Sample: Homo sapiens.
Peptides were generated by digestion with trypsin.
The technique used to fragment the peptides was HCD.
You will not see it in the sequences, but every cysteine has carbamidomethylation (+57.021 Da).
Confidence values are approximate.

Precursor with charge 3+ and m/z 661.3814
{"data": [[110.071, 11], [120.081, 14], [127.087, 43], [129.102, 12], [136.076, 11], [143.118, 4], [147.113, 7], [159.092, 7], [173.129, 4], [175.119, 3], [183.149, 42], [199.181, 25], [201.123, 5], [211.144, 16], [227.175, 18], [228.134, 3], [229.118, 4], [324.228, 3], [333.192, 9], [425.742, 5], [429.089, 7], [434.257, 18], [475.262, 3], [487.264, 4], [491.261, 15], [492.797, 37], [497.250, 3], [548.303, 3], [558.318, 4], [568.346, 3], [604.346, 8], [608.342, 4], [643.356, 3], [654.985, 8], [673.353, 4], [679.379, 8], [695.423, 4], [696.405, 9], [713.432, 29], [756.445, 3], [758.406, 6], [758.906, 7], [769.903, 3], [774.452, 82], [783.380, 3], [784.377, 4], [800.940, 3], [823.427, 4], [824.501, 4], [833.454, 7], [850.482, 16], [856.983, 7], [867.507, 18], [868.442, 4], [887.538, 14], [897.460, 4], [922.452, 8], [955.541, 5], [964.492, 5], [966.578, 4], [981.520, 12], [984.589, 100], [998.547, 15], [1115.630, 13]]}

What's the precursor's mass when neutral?
It is 1981.122 Da, since (m/z − 1.00728) × 3 gives that value.

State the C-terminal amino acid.
Lysine, K.

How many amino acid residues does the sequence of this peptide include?
It contains 18 residues.

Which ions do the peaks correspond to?
mz,ion
147.113,y1 +K
333.192,y2 +W
491.261,y4 +GT
604.346,y5 +L
774.452,y7 +LG
887.538,y8 +I
984.589,y9 +P
492.797,y9^2
1115.630,y10 +M
558.318,y10^2
227.175,b2 +LL
568.346,b5 +LNN
696.405,b7 +GA
867.507,b8 +K(carb)
434.257,b8^2
998.547,b9 +M
548.303,b10^2 +P
129.102,y1-H2O
643.356,y6-H2O
756.445,y7-H2O
966.578,y9-H2O
608.342,b6-NH3
850.482,b8-NH3
425.742,b8-NH3^2
981.520,b9-NH3
199.181,a2
183.149,internal-PI-CO
211.144,internal-PI
228.134,internal-LN
324.228,internal-PIL
159.092,imm W

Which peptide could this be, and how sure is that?
LLLNNGAK(carb)MPILGLGTWK
Probability: 0.98
Next best: none found

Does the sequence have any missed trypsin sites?
Zero missed sites.

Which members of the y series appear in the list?
y1, y2, y4, y5, y7, y8, y9 and y10.